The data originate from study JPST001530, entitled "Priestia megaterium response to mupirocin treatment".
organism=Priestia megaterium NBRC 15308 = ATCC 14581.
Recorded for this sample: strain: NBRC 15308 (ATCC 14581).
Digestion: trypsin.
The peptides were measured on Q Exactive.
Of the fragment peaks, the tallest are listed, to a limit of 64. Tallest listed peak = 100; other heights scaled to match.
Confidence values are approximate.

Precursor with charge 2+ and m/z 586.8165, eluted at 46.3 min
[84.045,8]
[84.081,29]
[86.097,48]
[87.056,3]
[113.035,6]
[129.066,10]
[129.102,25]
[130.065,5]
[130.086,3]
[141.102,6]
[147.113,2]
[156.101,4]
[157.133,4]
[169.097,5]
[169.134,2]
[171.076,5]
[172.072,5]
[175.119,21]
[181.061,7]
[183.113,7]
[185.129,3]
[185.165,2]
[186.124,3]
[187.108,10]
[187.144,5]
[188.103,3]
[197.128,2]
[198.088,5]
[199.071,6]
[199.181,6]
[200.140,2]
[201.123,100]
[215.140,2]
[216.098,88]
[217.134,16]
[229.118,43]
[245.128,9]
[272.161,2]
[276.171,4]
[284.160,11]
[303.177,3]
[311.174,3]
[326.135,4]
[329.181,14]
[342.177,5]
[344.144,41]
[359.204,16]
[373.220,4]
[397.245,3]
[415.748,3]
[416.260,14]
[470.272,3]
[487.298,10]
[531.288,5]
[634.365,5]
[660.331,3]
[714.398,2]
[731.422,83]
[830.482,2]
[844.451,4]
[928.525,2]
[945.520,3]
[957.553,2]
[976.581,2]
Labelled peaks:
Imm-E-H2O 84.045
Imm-L/I 86.097
Imm-N 87.056
y1 175.119
a2 188.103
b2-H2O 198.088
b2-NH3 199.071
b2 216.098
y2 303.177
b3-H2O 311.174
b3 329.181
y3 416.260
y4 531.288
y5 660.331
y7 844.451
Peptide: TNLLAEDIQR (near certain)
Mods: none
Formula: C49H85N15O18
Calculated monoisotopic mass: 1171.6197 Da
Share of listed intensity explained: 30%
Bonds covered: 7 of 9
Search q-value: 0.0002
Taxon: Priestia megaterium
Neutral mass: 1171.618 Da
Order taken from the database: T1-N2, L4-A5